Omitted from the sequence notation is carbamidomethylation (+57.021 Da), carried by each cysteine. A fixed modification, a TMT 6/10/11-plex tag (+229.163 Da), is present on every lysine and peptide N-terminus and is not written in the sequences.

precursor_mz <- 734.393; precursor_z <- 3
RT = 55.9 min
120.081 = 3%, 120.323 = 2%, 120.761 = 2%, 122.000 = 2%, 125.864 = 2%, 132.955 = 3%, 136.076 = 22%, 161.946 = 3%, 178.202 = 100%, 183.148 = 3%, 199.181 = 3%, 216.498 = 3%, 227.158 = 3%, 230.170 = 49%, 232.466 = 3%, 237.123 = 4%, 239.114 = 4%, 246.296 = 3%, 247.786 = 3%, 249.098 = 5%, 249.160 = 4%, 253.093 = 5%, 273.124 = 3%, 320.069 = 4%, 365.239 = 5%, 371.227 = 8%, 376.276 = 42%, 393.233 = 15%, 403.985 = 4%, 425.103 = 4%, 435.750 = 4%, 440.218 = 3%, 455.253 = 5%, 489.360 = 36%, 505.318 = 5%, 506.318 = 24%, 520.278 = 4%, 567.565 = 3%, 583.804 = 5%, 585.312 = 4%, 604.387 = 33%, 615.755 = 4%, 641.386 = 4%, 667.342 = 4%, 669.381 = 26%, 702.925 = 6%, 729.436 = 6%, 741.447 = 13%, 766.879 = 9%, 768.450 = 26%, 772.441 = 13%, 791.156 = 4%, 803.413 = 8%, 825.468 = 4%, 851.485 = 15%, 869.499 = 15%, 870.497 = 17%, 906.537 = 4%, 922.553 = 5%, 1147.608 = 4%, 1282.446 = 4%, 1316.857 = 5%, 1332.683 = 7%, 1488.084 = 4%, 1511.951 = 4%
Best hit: YLYVTYNGQEHDIK, very strong
Modified residues: only the fixed ones | Cleavages seen: 11 of 13 | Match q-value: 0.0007 | From protein: Carbamoyl-phosphate synthase [ammonia], mitochondrial (Cps1, Q8C196) | Position in protein: 957-970 | Neutral mass: 2200.157 Da
Labelled peaks:
| m/z | ion |
|---|---|
| 376.276 | y1 |
| 489.360 | y2 |
| 604.387 | y3 |
| 741.447 | y4 |
| 371.227 | y4^2 |
| 870.497 | y5 |
| 435.750 | y5^2 |
| 585.312 | y8^2 |
| 1332.683 | y9 |
| 393.233 | b1 |
| 506.318 | b2 |
| 669.381 | b3 |
| 768.450 | b4 |
| 869.499 | b5 |
| 851.485 | b5-H2O |
| 365.239 | a1 |
| 641.386 | a3 |
| 253.093 | internal-HD |
| 136.076 | imm. Y |
| 230.170 | intact tag |

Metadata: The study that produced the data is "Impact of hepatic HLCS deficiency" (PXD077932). This sample is of Mus musculus origin. Experimental condition: run type: fraction series; material: liver; genotype: Hlcs floxed; time: 24 h fasted; tmt mix: eGFP-injected control and iCre-injected Hlcs liver knockout; fraction: 7. Cleavage enzyme: trypsin. MS instrument: Orbitrap Fusion Lumos | fragmentation: HCD.